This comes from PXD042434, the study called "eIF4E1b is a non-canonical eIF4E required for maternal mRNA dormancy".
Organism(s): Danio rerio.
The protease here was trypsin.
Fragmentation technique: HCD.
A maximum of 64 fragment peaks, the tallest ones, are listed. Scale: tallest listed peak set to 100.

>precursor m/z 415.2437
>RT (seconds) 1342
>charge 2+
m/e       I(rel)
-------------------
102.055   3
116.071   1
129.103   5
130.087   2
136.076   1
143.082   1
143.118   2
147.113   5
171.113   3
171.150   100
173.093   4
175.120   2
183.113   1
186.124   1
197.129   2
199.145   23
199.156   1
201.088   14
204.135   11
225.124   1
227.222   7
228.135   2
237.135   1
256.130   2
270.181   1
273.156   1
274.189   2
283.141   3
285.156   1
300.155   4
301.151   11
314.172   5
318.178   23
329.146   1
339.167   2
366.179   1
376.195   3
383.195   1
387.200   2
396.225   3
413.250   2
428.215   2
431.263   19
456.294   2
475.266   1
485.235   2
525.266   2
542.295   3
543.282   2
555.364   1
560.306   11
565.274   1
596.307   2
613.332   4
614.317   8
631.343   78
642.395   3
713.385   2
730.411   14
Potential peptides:
#1 VVAELNGK - high
PTMs: none; Molecular formula: C36H64N10O12; Calculated mass: 828.4705 Da; Precursor error: +2.8 ppm; Explained intensity: 87%; Backbone bonds with an ion: 7 of 7; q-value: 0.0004; Taxon: Danio rerio; Measured neutral mass: 828.473 Da
Peak annotations:
147.113: y1+
204.135: y2+
318.178: y3+
431.263: y4+
560.306: y5+
631.343: y6+
730.411: y7+
199.145: b2+
270.181: b3+
129.103: y1-H2O+
130.087: y1-NH3+
186.124: y2-H2O+
301.151: y3-NH3+
413.250: y4-H2O+
542.295: y5-H2O+
543.282: y5-NH3+
613.332: y6-H2O+
614.317: y6-NH3+
713.385: y7-NH3+
171.150: a2+
143.118: int(VA-CO)
171.113: int(VA)
173.093: int(AE-CO)
201.088: int(AE)
228.135: int(LN)
285.156: int(LNG)
300.155: int(VAE)
314.172: int(AEL)
428.215: int(AELN)
102.055: E immonium